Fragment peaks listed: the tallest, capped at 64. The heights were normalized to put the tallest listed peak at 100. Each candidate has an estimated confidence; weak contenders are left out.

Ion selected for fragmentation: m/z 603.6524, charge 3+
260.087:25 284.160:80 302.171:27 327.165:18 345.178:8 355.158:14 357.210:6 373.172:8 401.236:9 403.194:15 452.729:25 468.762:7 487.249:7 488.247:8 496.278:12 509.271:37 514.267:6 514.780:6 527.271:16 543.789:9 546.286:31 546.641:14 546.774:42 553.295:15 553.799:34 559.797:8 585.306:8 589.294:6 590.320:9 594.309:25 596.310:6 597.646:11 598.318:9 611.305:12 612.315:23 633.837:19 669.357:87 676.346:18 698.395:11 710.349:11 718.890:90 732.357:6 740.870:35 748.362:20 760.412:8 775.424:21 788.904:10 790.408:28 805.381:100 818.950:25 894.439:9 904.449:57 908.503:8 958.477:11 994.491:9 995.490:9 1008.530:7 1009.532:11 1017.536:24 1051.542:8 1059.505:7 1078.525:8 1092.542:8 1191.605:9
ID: GDSLVASKDYERDIIK (99%)
Modifications: none
Formula: C78H129N21O28
Calculated mass: 1807.9316 Da
Error: +2.1 ppm
Share of listed intensity explained: 26%
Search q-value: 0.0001
Observed mass: 1807.935 Da
Order not shown by the fragments: G1-D2, Y10-K16
Marked peaks:
260.087,b3
345.178,a4
355.158,b4-H2O
373.172,b4
468.762,y7++
590.320,y9++
597.646,precursor-H2O+++
633.837,y10++
669.357,y11++
718.890,y12++
775.424,y13++
818.950,y14++
1051.542,y8
Looks chimeric with: STLVGHDTFTK, charge 2, m/z 603.31; its peaks: b3 302.171, b4 401.236, y4 496.278, y5 611.305, b7 710.349, y6 748.362, y7 805.381, y8 904.449, y9 1017.536, b10 1059.505

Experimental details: The sample was prepared from Myxococcus xanthus. Recorded for this sample: material: cells; treatment: biotin 100 µM and cephalexin 35 µg/ml; time: 4 h; medium: 1% CTT liquid medium; extract: streptavidin enrichment of biotinylated proteins, on-bead tryptic digest. Peptides were produced with trypsin as the protease. Spectra from Orbitrap Exploris 480, fragmentation method HCD.